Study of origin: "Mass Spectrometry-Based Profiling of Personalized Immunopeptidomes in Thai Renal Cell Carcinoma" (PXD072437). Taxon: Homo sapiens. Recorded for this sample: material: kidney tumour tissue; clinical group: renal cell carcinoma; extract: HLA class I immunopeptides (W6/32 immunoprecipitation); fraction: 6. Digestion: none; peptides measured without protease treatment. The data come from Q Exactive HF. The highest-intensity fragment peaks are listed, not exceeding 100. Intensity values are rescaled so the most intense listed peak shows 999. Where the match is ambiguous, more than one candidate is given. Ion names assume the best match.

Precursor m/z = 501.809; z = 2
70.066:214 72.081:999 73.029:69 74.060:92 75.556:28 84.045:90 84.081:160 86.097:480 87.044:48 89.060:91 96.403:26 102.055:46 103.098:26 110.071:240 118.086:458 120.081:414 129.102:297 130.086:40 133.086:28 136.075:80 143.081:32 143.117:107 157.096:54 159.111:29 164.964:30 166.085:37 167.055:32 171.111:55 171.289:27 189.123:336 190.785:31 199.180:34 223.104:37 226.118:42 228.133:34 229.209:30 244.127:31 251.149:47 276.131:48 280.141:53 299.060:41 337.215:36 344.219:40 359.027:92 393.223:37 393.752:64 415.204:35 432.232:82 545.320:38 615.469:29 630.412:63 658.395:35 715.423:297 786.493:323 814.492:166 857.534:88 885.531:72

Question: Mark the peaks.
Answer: 118.086 (y(1)); 189.123 (y(2)); 276.131 (b(2)); 432.232 (b(3)); 545.320 (b(4)); 658.395 (b(5)); 715.423 (b(6)); 814.492 (b(7)); 885.531 (b(8)); 171.111 (y(2)-H2O); 415.204 (b(3)-NH3); 630.412 (a(5)); 786.493 (a(7)); 857.534 (a(8)); 129.102 (int GV-CO); 157.096 (int GV); 228.133 (int GVA); 72.081 (imm V); 84.045 (imm Q-NH3); 86.097 (imm L/I); 120.081 (imm F)

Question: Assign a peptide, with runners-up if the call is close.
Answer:
* FQRLLGVAV (high)

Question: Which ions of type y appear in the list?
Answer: y1 and y2.

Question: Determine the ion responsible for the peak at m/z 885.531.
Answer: The identity of the m/z 885.531 peak is b(8): the first 8 residues (FQRLLGVA), charge 1+.

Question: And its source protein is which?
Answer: Zinc finger protein 276 (ZNF276, Q8N554), residues 117 to 125.